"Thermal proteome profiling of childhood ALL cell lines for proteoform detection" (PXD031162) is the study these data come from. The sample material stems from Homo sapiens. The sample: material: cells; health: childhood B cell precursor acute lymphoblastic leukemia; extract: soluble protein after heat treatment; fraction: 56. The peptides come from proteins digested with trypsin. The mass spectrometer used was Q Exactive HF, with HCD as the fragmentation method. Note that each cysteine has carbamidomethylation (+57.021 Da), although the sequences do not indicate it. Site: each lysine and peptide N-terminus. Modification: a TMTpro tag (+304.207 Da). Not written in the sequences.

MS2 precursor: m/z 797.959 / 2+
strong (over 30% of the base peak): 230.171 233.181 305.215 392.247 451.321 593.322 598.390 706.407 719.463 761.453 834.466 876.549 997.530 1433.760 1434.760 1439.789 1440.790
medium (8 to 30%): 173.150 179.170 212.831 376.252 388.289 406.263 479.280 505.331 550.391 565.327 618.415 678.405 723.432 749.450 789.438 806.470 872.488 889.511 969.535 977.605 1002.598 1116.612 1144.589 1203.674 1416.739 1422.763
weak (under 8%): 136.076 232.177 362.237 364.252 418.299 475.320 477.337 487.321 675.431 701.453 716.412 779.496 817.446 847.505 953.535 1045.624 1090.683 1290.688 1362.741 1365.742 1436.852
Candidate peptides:
  SSNLQYFK	99%
Backbone bonds with an ion: 7 of 7
Species: Homo sapiens
Measured neutral mass: 1593.903 Da
Peaks accounted for: 136.08: immonium Y; 305.22: cleaved tag; 364.25: a1; 392.25: b1; 451.32: y1; 479.28: b2; 565.33: a3; 593.32: b3; 598.39: y2; 706.41: b4; 761.45: y3; 806.47: a5; 817.45: b5-NH3; 834.47: b5; 872.49: y4-NH3; 889.51: y4; 969.54: a6; 997.53: b6; 1002.60: y5; 1144.59: b7; 1203.67: y7